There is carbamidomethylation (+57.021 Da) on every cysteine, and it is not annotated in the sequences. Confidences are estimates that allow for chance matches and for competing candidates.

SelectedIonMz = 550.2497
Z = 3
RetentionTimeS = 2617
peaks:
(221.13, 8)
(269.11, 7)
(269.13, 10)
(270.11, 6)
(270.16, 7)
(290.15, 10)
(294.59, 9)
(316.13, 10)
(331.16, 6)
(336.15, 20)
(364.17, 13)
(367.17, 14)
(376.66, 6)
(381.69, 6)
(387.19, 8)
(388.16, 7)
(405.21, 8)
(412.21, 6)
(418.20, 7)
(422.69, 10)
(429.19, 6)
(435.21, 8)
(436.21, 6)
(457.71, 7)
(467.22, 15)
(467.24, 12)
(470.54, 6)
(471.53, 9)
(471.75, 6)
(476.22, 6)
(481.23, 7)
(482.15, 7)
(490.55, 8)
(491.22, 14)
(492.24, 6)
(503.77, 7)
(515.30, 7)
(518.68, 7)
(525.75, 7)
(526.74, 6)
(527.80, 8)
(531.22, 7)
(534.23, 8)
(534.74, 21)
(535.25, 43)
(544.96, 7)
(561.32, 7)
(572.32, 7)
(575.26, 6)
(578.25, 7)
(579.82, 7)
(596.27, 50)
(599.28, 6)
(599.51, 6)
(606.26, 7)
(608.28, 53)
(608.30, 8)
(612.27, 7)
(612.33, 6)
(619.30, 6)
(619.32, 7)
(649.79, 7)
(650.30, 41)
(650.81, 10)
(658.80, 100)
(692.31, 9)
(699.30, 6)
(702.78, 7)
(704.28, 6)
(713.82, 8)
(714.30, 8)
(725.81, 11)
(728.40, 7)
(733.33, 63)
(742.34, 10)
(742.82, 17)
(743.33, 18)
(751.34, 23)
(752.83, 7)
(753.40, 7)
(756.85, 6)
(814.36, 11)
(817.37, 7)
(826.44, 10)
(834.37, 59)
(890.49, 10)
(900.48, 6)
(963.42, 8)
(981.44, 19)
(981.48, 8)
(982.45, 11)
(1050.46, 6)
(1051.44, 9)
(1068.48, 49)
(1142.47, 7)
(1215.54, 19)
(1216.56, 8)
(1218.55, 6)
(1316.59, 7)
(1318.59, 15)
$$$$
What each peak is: [(467.22, "y3 +YER"), (596.27, "y4 +E"), (733.33, "y5 +H"), (367.17, "y5++"), (834.37, "y6 +T"), (981.44, "y7 +F"), (491.22, "y7++"), (1068.48, "y8 +S"), (534.74, "y8++"), (1215.54, "y9 +F"), (608.28, "y9++"), (1316.59, "y10 +T"), (658.80, "y10++"), (751.34, "y12++ +GQ"), (578.25, "y4-H2O"), (963.42, "y7-H2O"), (1050.46, "y8-H2O"), (1051.44, "y8-NH3"), (599.28, "y9-H2O++"), (649.79, "y10-H2O++"), (713.82, "y11-H2O++"), (714.30, "y11-NH3++"), (742.34, "y12-H2O++"), (742.82, "y12-NH3++"), (316.13, "b3-NH3"), (650.30, "b6-H2O"), (336.15, "internal-TFS"), (531.22, "internal-THEY"), (743.33, "y12-NH3++ M+1")]
Matches:
1. FGQTFSFTHEYER - very strong, 99%
Elemental formula: C76H101N19O23 | Calculated monoisotopic mass: 1647.7318 Da | Error: -2.7 ppm | Explained intensity: 54% | Bonds covered: 9 of 12 | Measured neutral mass: 1647.727 Da | Order not fixed by the main ion series: G2-Q3, Y11-R13

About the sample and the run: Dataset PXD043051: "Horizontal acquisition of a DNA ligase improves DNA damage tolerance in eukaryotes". The biological material was derived from Adineta vaga. The sample: material: whole animal soluble protein extract. For digestion, trypsin was used. Which instrument? timsTOF Pro.